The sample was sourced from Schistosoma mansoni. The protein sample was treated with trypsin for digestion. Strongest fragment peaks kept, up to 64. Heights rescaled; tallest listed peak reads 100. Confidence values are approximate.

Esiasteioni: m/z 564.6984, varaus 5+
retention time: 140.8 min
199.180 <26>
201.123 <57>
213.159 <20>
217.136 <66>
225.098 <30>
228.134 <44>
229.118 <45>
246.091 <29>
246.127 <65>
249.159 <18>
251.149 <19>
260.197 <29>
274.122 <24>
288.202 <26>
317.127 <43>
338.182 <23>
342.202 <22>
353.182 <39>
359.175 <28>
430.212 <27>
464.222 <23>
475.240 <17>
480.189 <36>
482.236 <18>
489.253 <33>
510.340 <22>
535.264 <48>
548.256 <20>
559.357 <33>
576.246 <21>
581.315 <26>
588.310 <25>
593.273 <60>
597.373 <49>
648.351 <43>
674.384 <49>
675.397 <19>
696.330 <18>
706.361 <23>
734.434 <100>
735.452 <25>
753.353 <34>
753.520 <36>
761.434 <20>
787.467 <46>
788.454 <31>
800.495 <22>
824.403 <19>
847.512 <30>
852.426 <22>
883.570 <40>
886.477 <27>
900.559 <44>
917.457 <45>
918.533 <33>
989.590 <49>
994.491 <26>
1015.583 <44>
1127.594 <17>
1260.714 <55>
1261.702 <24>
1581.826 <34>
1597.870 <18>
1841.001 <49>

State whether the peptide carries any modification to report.
Yes, the peptide is modified: carbamidomethylation on C7 and deamidation on N15.

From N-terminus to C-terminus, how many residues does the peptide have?
26 residues.

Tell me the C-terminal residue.
Residue: lysine (K).

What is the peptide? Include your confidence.
#1 INMAYLC[Carbamidomethyl]IVGSHTVN[Deamidated]GVAAIHSHLLK, probability 0.90

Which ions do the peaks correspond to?
734.434 (y6) | 593.273 (b5) | 1260.714 (y12) | 989.590 (y9) | 1841.001 (y18) | 597.373 (y5) | 228.134 (b2) | 317.127 (int(NMA)) | 480.189 (int(NMAY)) | 847.512 (y7) | 260.197 (y2) | 359.175 (b3) | 430.212 (b4) | 581.315 (y17(3+)) | 338.182 (int(HTV)) | 706.361 (b6) | 510.340 (y4) | 576.246 (b5-17) | 1597.870 (y15) | 475.240 (int(IHSH))

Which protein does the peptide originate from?
Alpha-1,4 glucan phosphorylase (A0A3Q0KNL7), residues 433 to 458.

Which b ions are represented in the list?
b2, b3, b4, b5 and b6.

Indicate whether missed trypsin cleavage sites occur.
Zero.

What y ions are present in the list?
y2, y4, y5, y6, y7, y9, y12, y15, y17 and y18.